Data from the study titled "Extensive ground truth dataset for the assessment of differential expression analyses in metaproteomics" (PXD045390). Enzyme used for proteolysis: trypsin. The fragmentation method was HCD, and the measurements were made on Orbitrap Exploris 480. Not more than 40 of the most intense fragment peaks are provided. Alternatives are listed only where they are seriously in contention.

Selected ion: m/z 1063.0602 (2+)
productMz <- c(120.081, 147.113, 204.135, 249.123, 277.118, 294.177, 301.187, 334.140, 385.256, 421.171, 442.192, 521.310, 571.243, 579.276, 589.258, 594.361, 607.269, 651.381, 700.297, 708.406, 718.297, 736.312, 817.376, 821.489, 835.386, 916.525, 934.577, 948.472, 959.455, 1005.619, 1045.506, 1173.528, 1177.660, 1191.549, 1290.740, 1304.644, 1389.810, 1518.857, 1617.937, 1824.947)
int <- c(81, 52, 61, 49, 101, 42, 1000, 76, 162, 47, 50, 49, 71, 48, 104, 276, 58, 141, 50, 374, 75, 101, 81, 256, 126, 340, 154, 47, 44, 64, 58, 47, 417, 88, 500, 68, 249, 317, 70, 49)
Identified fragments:
- 147.113: y1
- 204.135: y2
- 301.187: y3
- 594.361: y6
- 651.381: y7
- 708.406: y8
- 821.489: y9
- 934.577: y10
- 1005.619: y11
- 1177.660: y13
- 1290.740: y14
- 1389.810: y15
- 1518.857: y16
- 1617.937: y17
- 277.118: b2
- 334.140: b3
- 421.171: b4
- 607.269: b6
- 736.312: b7
- 835.386: b8
- 948.472: b9
- 1191.549: b12
- 1304.644: b13
- 1824.947: b19
- 589.258: b6-H2O
- 718.297: b7-H2O
- 817.376: b8-H2O
- 1173.528: b12-H2O
- 249.123: a2
- 579.276: a6
- 120.081: imm(F)
Matches:
1. FEGSSVEVLDGAIIGGPPVPGK	99%
Theoretical neutral mass: 2124.1103 Da; Error: -2.1 ppm; Observed mass: 2124.106 Da; Residues whose order the peaks leave open: F1-E2, D10-G11, P17-V19